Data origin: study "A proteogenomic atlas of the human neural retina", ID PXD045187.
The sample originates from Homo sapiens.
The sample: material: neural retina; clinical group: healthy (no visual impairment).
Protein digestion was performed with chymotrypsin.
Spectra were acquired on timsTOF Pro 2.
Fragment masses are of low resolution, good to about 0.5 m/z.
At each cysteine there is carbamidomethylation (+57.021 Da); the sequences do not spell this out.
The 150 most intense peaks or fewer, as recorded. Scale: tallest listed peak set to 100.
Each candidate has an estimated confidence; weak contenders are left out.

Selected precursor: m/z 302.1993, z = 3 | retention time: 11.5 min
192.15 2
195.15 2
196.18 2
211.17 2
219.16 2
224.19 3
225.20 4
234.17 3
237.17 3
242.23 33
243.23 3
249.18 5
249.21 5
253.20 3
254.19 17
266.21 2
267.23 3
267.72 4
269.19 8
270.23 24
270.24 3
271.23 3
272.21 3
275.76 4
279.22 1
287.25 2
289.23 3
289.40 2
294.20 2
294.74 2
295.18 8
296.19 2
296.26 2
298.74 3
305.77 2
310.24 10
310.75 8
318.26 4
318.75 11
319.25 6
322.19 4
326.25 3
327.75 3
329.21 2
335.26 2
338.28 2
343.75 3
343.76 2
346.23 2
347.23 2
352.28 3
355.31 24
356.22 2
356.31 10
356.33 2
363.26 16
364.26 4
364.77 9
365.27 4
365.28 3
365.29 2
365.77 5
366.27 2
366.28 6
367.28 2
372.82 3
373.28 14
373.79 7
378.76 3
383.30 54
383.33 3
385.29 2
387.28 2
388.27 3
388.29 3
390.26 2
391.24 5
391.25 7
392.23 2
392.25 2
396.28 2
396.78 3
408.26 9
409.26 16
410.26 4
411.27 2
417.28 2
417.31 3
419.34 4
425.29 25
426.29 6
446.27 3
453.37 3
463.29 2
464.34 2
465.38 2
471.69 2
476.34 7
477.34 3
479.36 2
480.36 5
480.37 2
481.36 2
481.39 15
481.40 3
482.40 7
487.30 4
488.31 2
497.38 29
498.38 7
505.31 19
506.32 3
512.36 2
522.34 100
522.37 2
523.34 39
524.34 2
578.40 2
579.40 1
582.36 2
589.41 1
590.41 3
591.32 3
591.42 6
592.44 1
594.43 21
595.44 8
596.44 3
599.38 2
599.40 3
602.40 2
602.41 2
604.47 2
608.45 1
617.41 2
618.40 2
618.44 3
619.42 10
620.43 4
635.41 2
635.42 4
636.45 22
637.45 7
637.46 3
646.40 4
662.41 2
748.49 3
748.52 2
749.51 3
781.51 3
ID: RIIPRHL
Probability: 99%
Molecular formula: C41H73N15O8; Calculated mass: 903.5767 Da; Precursor mass error: -0.6 ppm; Intensity explained: 39%; Backbone bonds with an ion: 5 of 6; Observed mass: 903.576 Da; Stretches of unproven order: H6-L7
Fragment assignments:
- 242.23: a2
- 269.19: y2
- 270.23: b2
- 355.31: a3
- 383.30: b3
- 408.26: y3-NH3
- 425.29: y3
- 426.29: y3 13C
- 480.36: b4
- 505.31: y4-NH3
- 506.32: y4-NH3 13C
- 522.34: y4
- 619.42: b5-NH3
- 620.43: b5-NH3 13C
- 635.42: y5
- 636.45: b5
- 637.45: b5 13C
- 748.49: y6